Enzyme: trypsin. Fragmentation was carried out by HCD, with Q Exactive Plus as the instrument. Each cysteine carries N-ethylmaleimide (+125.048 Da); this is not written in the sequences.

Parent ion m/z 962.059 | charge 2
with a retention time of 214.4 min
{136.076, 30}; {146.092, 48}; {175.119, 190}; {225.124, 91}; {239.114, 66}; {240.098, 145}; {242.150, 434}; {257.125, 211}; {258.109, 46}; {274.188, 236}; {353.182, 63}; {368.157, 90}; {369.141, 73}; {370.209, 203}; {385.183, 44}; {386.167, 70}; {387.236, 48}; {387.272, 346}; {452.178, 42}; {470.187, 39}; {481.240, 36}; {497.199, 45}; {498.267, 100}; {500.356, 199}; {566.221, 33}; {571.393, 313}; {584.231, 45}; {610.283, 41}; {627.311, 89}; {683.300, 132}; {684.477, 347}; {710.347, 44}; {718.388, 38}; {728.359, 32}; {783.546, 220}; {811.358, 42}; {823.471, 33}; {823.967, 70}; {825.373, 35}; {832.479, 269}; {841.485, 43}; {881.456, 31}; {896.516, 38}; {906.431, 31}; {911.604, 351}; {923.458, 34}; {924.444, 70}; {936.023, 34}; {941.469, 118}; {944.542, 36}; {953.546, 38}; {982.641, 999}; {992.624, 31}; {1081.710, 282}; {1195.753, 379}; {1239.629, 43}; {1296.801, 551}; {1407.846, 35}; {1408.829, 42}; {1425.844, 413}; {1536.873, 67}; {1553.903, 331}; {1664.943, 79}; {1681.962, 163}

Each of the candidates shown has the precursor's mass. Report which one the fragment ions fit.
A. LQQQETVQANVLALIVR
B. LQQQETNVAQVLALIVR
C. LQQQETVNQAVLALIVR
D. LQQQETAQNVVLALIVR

Candidate B: LQQQETNVAQVLALIVR. Per candidate, the matched b and y ions number 19 for A, 23 for B, 21 for C and 19 for D.

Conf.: 99%
Assignments: y_1 (175.119), b_2-NH3 (225.124), int. QE-H2O (240.098), b_2 (242.150), int. QQ (257.125), int. QE (258.109), y_2 (274.188), b_3-NH3 (353.182), int. QQE-H2O (368.157), b_3 (370.209), int. QQQ (385.183), int. QQE (386.167), y_3 (387.272), b_4-NH3 (481.240), b_4 (498.267), y_4 (500.356), y_5 (571.393), b_5-NH3 (610.283), b_5 (627.311), y_6 (684.477), b_6-H2O (710.347), b_6 (728.359), y_7 (783.546), b_7-NH3 (825.373), y_15-H2O^2 (832.479), y_15^2 (841.485), y_16-H2O^2 (896.516), y_8 (911.604), b_8-H2O (923.458), b_8-NH3 (924.444), b_8 (941.469), precursor-NH3^2 (953.546), y_9 (982.641), y_10 (1081.710), y_11 (1195.753), b_11 (1239.629), y_12 (1296.801), y_13-NH3 (1408.829), y_13 (1425.844), y_14-NH3 (1536.873), y_14 (1553.903), y_15-NH3 (1664.943), y_15 (1681.962)